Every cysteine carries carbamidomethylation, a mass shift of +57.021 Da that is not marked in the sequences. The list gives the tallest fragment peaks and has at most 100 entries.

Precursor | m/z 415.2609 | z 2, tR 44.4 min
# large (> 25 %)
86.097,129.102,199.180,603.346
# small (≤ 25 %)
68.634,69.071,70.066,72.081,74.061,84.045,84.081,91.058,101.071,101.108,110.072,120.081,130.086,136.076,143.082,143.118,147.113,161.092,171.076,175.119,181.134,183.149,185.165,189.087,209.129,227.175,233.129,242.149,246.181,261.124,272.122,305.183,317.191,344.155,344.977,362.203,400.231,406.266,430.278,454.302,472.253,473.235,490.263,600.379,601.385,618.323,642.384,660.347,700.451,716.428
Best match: ILIQGGTK 99%
Modifications: none
Chemical formula: C37H68N10O11
Calculated monoisotopic mass: 828.5069 Da
Error: +0.4 ppm
Backbone bonds with an ion: 6 of 7
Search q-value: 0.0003
From protein: dihydrolipoyllysine-residue acetyltransferase (Dlat, Q9VM14)
Species: Drosophila melanogaster
Observed mass: 828.507 Da
Fragment annotation: 147.113 = y(1), 305.183 = y(3), 362.203 = y(4), 490.263 = y(5), 603.346 = y(6), 716.428 = y(7), 227.175 = b(2), 129.102 = y(1)-H2O, 130.086 = y(1)-NH3, 472.253 = y(5)-H2O, 473.235 = y(5)-NH3, 199.180 = a(2), 242.149 = int. IQ, 344.155 = int. QGGT, 74.061 = immonium T, 84.045 = immonium Q-NH3, 84.081 = immonium K-NH3, 86.097 = immonium L/I, 101.071 = immonium Q, 101.108 = immonium K

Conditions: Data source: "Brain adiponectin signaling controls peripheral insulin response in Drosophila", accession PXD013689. The analysed material came from Drosophila melanogaster. Experimental condition: material: whole larvae lysate; extract: anti-Myc immunoprecipitation. The peptides result from digestion with trypsin. What were the spectra measured on? Q Exactive.